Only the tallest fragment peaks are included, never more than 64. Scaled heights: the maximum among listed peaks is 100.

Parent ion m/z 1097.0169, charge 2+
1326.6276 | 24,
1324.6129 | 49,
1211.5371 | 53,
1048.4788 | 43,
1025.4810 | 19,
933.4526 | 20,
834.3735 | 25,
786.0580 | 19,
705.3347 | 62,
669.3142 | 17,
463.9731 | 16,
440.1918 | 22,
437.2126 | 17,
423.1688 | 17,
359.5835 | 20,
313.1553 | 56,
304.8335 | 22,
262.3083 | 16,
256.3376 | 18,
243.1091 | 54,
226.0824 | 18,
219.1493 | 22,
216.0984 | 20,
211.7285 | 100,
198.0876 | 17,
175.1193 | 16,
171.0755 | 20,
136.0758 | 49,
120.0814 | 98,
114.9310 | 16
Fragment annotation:
- immonium F, 120.0814
- y2, 313.1553
- internal-NQ, 243.1091
- b10, 1211.5371
- b11, 1324.6129
- immonium Y, 136.0758
- b9, 1048.4788
- b7, 834.3735
- b8, 933.4526
- internal-NT, 216.0984
- internal-NT-H2O, 198.0876
- b4, 437.2126
Top hit: EAVHSYFVDYINQNTVFF
Chance of being right: 0.90
Modifications: none
Calculated monoisotopic mass: 2192.0215 Da
Precursor error: -1.0 ppm
Intensity explained: 52%
Bond coverage: 7 of 17
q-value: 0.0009
Observed mass: 2192.019 Da
Order not shown by the fragments: E1-H4, S5-F7, N12-V16

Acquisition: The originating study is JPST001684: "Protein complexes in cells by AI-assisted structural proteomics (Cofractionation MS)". organism=Bacillus subtilis subsp. subtilis str. 168. The sample: strain: 168. Proteins were cut into peptides with trypsin. The mass spectrometer used for acquisition was Q Exactive.